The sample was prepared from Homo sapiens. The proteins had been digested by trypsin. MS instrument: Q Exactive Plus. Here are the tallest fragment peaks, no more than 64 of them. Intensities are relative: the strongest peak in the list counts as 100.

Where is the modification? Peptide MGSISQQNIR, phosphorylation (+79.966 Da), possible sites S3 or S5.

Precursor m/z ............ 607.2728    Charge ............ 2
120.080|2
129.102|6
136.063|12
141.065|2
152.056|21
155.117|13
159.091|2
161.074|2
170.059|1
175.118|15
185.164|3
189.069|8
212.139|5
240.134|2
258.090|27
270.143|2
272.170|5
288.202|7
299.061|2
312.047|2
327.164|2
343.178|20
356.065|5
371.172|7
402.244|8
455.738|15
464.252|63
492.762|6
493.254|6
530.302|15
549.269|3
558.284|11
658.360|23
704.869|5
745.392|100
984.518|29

The modification is on S3: MGS(+79.97)ISQQNIR. b3 at 356.065 and y6 at 745.392: consistent with S3, not with S5.

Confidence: 0.99
Assigned peaks: y6 745.392, y8-H3PO4 2+ 464.252, y9-H3PO4 984.518, b3-H3PO4 258.090, y5 658.360, y1 175.118, y4 530.302, parent-H3PO4 2+ 558.284, y3 402.244, b2 189.069, b4-H3PO4 371.172, y2 288.202, y9-H3PO4 2+ 492.762, b3 356.065, a2 161.074